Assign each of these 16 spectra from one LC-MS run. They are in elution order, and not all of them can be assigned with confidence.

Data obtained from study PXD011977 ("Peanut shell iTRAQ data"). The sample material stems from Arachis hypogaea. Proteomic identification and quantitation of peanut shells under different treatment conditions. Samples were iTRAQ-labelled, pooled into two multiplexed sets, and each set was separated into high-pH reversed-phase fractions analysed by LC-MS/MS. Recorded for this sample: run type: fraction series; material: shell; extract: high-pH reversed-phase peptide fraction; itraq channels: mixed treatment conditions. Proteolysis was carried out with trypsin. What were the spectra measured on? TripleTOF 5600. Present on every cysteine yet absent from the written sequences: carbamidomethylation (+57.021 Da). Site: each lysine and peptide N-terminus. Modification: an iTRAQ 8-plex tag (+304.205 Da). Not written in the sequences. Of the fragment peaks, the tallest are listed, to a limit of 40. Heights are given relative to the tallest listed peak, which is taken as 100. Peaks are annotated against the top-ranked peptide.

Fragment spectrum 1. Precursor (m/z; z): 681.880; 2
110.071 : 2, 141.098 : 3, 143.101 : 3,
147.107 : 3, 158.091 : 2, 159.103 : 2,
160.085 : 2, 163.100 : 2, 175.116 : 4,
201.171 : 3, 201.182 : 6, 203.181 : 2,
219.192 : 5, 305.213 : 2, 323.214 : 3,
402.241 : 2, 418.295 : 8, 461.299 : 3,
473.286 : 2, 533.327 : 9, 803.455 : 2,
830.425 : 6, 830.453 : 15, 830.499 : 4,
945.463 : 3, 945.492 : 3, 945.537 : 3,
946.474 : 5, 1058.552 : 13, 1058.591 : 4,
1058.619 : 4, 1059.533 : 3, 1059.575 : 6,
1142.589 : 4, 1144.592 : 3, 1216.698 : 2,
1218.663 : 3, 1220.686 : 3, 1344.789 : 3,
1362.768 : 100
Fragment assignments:
  175.116 y1
  402.241 y4
  830.453 y10
  945.463 y11
  418.295 b1
  533.327 b2
  803.455 b6
  158.091 y1-NH3
  305.213 cleaved tag
Proposed peptide: LDGGGVASGGLR
Match probability: 0.90
Modifications: only the fixed ones
Calculated mass: 1361.7570 Da
From protein: 3-deoxy-8-phosphooctulonate synthase (Ahy_A04g017877, A0A445DCB5)

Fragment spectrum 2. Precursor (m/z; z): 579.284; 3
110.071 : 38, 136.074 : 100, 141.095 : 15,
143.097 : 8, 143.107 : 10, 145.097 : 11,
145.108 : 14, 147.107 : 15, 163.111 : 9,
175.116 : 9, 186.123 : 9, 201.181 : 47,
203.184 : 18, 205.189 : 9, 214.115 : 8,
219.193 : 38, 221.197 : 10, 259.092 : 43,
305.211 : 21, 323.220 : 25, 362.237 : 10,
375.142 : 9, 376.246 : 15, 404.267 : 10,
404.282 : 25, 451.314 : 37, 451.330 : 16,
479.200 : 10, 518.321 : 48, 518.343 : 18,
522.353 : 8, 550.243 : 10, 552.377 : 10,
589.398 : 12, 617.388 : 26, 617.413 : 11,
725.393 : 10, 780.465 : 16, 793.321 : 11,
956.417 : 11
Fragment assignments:
  175.116 y1
  479.200 y4
  550.243 y5
  793.321 y7
  404.282 b1
  518.321 b2
  617.388 b3
  780.465 b4
  375.142 y3-NH3
  589.398 a3
  136.074 Y immonium
  305.211 cleaved tag
Proposed peptide: VNVYYNEASCGR
Match probability: 0.99
Modifications: only the fixed ones
Calculated mass: 1734.8302 Da

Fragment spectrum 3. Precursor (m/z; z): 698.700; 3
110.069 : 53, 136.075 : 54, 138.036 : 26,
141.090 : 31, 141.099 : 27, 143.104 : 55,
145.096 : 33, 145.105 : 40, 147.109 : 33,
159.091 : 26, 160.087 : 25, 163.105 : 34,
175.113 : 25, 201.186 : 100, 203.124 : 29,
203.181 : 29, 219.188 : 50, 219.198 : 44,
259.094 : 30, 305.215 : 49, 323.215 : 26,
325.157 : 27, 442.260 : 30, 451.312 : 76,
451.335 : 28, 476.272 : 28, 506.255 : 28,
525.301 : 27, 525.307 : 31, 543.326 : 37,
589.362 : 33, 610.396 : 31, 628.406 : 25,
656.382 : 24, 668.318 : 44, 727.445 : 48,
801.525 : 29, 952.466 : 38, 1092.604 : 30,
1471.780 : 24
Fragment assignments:
  668.318 y5
  952.466 y8
  543.326 b2
  727.445 b4
  525.307 b2-H2O
  628.406 a3
  110.069 H immonium
  136.075 Y immonium
  159.091 W immonium
  305.215 cleaved tag
Proposed peptide: HTIAVTQSGNLYSWGR
Match probability: 0.90
Modifications: only the fixed ones
Calculated mass: 2093.0961 Da
From protein: RCC1-like domain-containing protein (Ahy_A03g012201, A0A445DSS3)

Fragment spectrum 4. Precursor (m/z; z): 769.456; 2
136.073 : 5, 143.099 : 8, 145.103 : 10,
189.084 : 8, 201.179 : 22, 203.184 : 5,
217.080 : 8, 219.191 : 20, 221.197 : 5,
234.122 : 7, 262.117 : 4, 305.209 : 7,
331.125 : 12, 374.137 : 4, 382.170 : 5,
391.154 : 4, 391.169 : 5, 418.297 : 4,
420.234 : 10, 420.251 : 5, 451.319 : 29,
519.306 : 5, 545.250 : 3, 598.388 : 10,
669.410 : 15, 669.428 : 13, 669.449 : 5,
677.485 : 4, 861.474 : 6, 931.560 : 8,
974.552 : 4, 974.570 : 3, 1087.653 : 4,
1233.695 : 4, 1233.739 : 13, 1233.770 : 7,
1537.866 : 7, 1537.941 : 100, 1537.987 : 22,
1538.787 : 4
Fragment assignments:
  451.319 y1
  677.485 y3
  420.234 b1
  519.306 b2
  861.474 b5
  974.552 b6
  1537.941 parent
Proposed peptide: DVNLDLIK
Match probability: 0.90
Modifications: only the fixed ones
Calculated mass: 1536.9337 Da

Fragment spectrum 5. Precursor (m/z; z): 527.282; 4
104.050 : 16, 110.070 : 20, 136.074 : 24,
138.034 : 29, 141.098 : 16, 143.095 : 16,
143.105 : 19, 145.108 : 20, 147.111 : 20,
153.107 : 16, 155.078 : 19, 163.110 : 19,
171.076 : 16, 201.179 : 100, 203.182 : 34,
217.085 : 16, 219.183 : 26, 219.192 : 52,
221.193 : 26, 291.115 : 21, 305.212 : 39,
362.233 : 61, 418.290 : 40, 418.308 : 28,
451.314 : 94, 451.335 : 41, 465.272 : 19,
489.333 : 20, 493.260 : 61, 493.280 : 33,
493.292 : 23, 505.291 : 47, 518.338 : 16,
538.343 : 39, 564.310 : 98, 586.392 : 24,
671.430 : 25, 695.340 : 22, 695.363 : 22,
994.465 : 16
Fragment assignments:
  451.314 y1
  538.343 y2
  362.233 b1
  493.280 b2
  564.310 b3
  695.363 b4
  994.465 b7-H2O
  465.272 a2
  104.050 M immonium
  305.212 cleaved tag
Proposed peptide: GMAMTSEIQSDLSK
Match probability: 0.90
Modifications: only the fixed ones
Calculated mass: 2105.0958 Da

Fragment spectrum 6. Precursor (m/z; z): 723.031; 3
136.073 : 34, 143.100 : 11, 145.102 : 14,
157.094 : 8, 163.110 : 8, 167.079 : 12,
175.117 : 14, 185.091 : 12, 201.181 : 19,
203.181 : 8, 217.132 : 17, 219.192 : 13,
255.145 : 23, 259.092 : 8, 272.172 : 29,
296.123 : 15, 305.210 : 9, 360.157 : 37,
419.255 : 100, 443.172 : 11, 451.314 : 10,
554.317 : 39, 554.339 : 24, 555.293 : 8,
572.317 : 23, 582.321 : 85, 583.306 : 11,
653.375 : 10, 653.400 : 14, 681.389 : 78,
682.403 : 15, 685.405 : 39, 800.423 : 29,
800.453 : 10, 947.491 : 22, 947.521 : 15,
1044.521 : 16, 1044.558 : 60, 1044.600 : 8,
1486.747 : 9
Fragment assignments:
  175.117 y1
  272.172 y2
  572.317 y5
  685.405 y6
  800.423 y7
  947.491 y8
  1044.558 y9
  419.255 b1
  582.321 b2
  681.389 b3
  255.145 y2-NH3
  555.293 y5-NH3
  554.317 a2
  653.400 a3
  185.091 internal PS
  259.092 internal EE
  360.157 internal PFD
  136.073 Y immonium
Proposed peptide: NYVPSEEPFDINSVPR
Match probability: 0.99
Modifications: only the fixed ones
Calculated mass: 2166.0900 Da

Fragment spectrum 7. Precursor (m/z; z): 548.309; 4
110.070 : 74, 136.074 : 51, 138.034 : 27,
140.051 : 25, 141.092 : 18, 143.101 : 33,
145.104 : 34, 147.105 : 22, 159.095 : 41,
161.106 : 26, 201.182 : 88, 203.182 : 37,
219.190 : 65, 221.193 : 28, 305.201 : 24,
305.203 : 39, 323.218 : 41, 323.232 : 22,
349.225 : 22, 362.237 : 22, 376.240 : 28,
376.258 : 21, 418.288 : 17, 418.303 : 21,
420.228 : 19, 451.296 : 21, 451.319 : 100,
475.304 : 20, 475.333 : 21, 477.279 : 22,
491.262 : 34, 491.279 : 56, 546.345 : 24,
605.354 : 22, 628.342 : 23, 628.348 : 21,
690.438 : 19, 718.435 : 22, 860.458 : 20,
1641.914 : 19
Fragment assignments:
  451.319 y1
  491.279 y7++
  605.354 y9++
  136.074 Y immonium
Proposed peptide: VLYMLGDIAAGPAYK
Match probability: 0.55

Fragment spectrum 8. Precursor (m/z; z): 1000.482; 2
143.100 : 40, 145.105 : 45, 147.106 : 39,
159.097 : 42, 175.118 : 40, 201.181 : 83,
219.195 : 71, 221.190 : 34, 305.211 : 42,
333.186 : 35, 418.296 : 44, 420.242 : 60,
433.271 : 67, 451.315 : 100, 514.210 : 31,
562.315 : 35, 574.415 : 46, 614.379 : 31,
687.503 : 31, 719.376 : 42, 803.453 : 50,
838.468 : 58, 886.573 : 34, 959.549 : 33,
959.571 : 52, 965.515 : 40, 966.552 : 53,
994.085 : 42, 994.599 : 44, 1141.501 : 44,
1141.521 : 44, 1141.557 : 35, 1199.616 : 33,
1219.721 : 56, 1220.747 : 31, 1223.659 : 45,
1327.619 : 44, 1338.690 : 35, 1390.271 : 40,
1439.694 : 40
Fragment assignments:
  175.118 y1
  333.186 y3
  719.376 y7
  433.271 b1
  562.315 b2
  838.468 b4
  305.211 cleaved tag
Proposed peptide: QELYQWESVAESAR
Match probability: 0.90
Modifications: only the fixed ones
Calculated mass: 1998.9954 Da

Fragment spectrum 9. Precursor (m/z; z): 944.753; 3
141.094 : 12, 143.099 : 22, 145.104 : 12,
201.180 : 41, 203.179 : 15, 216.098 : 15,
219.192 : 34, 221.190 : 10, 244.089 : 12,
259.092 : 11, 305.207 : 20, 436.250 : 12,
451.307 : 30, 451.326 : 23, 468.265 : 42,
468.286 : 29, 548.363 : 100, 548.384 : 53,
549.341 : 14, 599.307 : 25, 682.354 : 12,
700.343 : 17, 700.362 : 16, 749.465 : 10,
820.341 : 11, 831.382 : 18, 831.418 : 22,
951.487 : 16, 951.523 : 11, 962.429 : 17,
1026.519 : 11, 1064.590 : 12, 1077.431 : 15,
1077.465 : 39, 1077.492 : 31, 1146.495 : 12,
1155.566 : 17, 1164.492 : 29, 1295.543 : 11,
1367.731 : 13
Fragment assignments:
  451.326 y1
  548.363 y2
  951.523 y6
  1064.590 y7
  599.307 b2
  700.362 b3
  831.418 b4
  962.429 b5
  1077.465 b6
  1164.492 b7
  1295.543 b8
  682.354 b3-H2O
  1146.495 b7-H2O
Proposed peptide: YMTMMDSMTNEELDSSNPK
Match probability: 0.99
Modifications: only the fixed ones
Calculated mass: 2831.2947 Da
From protein: Signal recognition particle 54 kDa protein (Ahy_B05g074560, A0A444YZJ2)

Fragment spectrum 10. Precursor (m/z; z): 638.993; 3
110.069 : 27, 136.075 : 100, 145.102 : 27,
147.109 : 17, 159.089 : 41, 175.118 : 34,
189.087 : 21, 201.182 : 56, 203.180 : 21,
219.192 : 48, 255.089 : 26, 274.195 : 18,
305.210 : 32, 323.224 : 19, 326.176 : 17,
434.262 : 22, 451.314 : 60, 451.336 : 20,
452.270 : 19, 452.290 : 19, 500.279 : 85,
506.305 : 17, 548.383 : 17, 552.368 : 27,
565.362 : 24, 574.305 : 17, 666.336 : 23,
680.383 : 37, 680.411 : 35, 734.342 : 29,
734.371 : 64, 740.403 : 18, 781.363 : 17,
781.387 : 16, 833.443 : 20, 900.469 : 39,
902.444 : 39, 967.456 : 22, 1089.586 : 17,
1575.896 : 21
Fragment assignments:
  175.118 y1
  500.279 y4
  452.270 b1
  565.362 b2
  680.383 b3
  900.469 b5
  136.075 Y immonium
  305.210 cleaved tag
Proposed peptide: FLDYGLSEADPEVR
Match probability: 0.90
Modifications: only the fixed ones
Calculated mass: 1913.9678 Da

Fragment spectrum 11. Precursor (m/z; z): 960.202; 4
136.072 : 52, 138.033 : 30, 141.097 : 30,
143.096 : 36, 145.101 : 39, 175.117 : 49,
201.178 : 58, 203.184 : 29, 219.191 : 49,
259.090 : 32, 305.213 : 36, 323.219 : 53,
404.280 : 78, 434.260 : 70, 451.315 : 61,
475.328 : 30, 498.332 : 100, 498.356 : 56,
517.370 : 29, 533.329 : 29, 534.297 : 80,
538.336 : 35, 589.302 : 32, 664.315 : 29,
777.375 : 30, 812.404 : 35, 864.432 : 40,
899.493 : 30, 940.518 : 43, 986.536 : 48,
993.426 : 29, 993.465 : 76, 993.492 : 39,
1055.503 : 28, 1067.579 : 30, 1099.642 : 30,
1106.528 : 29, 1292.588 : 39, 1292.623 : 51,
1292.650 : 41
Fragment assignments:
  451.315 y1
  940.518 y6
  434.260 b1
  533.329 b2
  864.432 b5
  993.465 b6
  1292.623 b9
  305.213 cleaved tag
Proposed peptide: EVEDSELADVAAVSAGNNYEVGNM(+15.99)IAEAMSK
Match probability: 0.55

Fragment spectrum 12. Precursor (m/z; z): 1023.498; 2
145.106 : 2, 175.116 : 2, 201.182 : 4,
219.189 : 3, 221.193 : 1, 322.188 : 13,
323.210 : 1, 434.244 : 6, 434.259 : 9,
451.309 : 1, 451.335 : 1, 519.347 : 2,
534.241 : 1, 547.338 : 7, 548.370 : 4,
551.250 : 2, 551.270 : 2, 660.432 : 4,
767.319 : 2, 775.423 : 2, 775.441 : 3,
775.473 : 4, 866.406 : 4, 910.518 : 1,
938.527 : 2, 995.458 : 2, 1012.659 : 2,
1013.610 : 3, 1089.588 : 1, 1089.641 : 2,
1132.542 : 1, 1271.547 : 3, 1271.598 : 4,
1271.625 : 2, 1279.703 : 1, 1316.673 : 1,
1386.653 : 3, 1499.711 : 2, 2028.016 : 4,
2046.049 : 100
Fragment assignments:
  175.116 y1
  322.188 y2
  551.250 y4
  767.319 y6
  866.406 y7
  995.458 y8
  1271.598 y10
  1499.711 y12
  434.259 b1
  547.338 b2
  660.432 b3
  775.441 b4
  938.527 b5
  1279.703 b8
  534.241 y4-NH3
  519.347 a2
  910.518 a5
  2046.049 parent
Proposed peptide: ELIDYLEVSENDFR
Match probability: 0.99
Modifications: only the fixed ones
Calculated mass: 2045.0260 Da

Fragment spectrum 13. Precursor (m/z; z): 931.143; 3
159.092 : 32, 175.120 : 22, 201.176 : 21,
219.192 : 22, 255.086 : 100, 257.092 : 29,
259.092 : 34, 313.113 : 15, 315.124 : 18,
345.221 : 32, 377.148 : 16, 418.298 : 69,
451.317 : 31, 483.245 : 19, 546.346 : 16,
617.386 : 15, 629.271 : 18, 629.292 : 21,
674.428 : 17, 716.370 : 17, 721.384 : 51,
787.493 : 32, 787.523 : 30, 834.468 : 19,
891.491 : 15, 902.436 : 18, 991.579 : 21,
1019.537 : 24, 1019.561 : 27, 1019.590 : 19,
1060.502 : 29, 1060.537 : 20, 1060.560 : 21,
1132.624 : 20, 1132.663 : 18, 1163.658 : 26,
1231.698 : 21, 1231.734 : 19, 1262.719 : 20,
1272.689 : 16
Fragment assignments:
  175.120 y1
  345.221 y3
  716.370 y6
  902.436 y7
  1060.502 y9
  1272.689 y11
  418.298 b1
  546.346 b2
  617.386 b3
  787.493 b5
  1163.658 b8
  1262.719 b9
  159.092 W immonium
Proposed peptide: LQAGLFDNVGEALVGTWQQDGLR
Match probability: 0.99
Modifications: only the fixed ones
Calculated mass: 2790.4607 Da

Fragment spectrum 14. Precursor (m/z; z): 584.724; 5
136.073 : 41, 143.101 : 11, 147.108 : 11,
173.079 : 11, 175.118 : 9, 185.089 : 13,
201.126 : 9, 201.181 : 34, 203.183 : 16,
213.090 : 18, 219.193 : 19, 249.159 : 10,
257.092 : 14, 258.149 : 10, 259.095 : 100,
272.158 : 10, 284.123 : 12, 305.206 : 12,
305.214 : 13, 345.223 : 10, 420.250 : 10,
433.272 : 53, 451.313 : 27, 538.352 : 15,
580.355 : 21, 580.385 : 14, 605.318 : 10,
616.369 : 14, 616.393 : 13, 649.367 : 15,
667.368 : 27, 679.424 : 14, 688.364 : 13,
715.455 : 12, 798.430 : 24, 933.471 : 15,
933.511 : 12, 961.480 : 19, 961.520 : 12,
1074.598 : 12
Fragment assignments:
  451.313 y1
  580.355 y2
  679.424 y3
  433.272 b1
  667.368 b3
  961.480 b5
  649.367 b3-H2O
  933.471 a5
  272.158 internal LSA
  284.123 internal PDA
  136.073 Y immonium
Proposed peptide: QFSMYLLLPDATDGLSALVEK
Match probability: 0.90
Modifications: only the fixed ones
Calculated mass: 2918.5925 Da

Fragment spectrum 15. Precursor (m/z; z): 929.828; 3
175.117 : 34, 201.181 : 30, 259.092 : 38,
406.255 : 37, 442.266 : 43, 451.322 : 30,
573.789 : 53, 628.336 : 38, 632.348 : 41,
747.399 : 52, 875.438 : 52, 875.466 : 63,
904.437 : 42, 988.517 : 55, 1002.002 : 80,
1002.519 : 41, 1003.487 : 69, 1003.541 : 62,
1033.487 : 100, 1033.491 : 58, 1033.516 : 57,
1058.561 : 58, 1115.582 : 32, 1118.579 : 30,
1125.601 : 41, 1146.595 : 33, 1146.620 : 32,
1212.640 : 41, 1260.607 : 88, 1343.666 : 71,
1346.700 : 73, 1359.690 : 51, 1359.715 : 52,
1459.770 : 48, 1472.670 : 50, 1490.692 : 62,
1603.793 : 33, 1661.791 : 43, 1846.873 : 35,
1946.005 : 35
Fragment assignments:
  175.117 y1
  747.399 y7
  406.255 b1
  632.348 b3
  1346.700 b9
  1459.770 b10
  1212.640 y13-NH3
Proposed peptide: TPEPFQDQVIVLIGGAASAVDISR
Match probability: 0.90
Modifications: only the fixed ones
Calculated mass: 2786.5121 Da
Looks chimeric with: HGEFEELNTEILGVSVDSVFSHLAWVQTDR, charge 4, m/z 930.45; its peaks: b3 628.336, y7 875.438, b5 904.437, y8 988.517, b6 1033.487, b8 1260.607, b10 1490.692

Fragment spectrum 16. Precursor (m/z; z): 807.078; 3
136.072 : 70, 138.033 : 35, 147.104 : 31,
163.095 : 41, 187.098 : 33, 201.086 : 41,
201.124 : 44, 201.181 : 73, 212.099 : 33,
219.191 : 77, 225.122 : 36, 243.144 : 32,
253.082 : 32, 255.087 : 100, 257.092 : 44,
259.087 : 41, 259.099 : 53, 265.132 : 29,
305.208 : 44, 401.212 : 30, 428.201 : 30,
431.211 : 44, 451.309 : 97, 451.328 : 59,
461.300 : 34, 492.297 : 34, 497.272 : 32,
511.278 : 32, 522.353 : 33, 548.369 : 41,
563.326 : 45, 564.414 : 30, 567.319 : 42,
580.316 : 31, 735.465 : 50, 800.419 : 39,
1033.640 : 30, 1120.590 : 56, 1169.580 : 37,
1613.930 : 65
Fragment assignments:
  492.297 y4
  563.326 y5
  1120.590 y11
  567.319 b2
Proposed peptide: FDLM(+15.99)LLDMGSEGQVAGLFR
Match probability: 0.45
Also possible: FDLMLLDM(+15.99)GSEGQVAGLFR - 0.15
The doubt is over which residue is modified.